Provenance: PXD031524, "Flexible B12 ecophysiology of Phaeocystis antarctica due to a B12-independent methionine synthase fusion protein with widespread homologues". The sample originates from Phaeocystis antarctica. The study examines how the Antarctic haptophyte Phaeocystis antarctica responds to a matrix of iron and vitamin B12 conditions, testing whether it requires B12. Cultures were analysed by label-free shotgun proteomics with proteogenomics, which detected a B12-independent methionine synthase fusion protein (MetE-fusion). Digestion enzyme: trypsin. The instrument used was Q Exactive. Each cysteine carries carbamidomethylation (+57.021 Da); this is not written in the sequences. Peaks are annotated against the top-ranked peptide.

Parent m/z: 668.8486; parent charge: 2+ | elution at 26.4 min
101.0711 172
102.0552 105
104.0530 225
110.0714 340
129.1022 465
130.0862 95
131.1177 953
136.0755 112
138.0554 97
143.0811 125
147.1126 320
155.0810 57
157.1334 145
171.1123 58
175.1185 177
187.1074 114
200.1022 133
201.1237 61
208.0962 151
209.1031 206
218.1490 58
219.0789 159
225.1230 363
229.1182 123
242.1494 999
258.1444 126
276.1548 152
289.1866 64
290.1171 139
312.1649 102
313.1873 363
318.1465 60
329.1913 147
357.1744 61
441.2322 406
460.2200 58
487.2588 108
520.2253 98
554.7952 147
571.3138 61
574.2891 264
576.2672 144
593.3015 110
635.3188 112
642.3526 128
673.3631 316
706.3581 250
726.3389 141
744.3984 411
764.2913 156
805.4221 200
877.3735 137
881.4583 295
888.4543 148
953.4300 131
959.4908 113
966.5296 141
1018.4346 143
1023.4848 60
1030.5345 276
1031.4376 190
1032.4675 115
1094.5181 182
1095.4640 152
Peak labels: 175.1185 = y1+ | 329.1913 = y3+ | 487.2588 = y5+ | 574.2891 = y6+ | 673.3631 = y7+ | 744.3984 = y8+ | 881.4583 = y9+ | 441.2322 = y9++ | 554.7952 = y12++ | 229.1182 = b2+ | 357.1744 = b4+ | 593.3015 = b6+ | 312.1649 = y3-NH3+ | 201.1237 = a2+ | 258.1444 = int AVS | 110.0714 = immonium H
ID: LDAGVHAVSGTPGR - 0.90
Modifications: none | Formula: C56H93N19O19 | Calculated monoisotopic mass: 1335.6895 Da | Precursor error: -5.1 ppm | Explained intensity: 26% | Backbone bonds with an ion: 9 of 13 | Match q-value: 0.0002 | Observed mass: 1335.683 Da | Residues whose order the peaks leave open: L1-D2, A3-G4, G10-T11, P12-G13